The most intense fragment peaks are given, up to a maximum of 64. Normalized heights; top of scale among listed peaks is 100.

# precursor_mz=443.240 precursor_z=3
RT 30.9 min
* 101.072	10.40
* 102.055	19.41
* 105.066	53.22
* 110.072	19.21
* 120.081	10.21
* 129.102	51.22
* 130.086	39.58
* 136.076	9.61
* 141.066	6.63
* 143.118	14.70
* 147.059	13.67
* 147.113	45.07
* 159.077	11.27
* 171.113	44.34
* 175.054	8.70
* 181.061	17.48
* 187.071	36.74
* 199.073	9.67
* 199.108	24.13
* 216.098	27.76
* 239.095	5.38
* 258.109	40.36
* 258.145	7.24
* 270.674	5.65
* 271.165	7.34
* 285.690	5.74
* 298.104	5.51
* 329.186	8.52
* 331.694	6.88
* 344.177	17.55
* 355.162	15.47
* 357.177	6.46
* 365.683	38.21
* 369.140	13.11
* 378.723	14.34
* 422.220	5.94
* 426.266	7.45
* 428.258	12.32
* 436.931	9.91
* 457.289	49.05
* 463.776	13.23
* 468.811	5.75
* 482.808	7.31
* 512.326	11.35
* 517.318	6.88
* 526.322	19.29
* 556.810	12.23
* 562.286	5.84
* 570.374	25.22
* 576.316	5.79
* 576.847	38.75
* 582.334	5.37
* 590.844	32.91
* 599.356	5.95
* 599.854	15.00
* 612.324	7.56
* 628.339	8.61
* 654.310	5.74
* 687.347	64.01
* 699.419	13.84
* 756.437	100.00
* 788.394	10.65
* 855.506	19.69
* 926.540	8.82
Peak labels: y_1+ at 147.113 | y_4+ at 457.289 | y_5+ at 570.374 | y_5++ at 285.690 | y_6+ at 699.419 | y_7+ at 756.437 | y_7++ at 378.723 | y_8+ at 855.506 | y_8++ at 428.258 | y_9+ at 926.540 | y_9++ at 463.776 | y_11++ at 556.810 | b_2+ at 216.098 | y_1-H2O+ at 129.102 | y_1-NH3+ at 130.086 | y_12-NH3++ at 612.324 | b_2-NH3+ at 199.073 | int GEA at 258.109 | int GEAV at 357.177 | Imm-Q at 101.072 | Imm-E at 102.055
Interpretation: SQGEAVGELPRGK
P(correct): 0.99
Mods: none
Chemical formula: C55H94N18O20
Calculated monoisotopic mass: 1326.6892 Da
Backbone bonds with an ion: 8 of 12
Termini: one end was not made by the enzyme

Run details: Sample species: Mus musculus. Conditions of this sample: strain: C57BL/10J; extract: SDS lysate, MED FASP LysC and trypsin digest. The enzyme used for digestion was trypsin. Fragmentation was carried out by HCD, with Q Exactive HF as the instrument.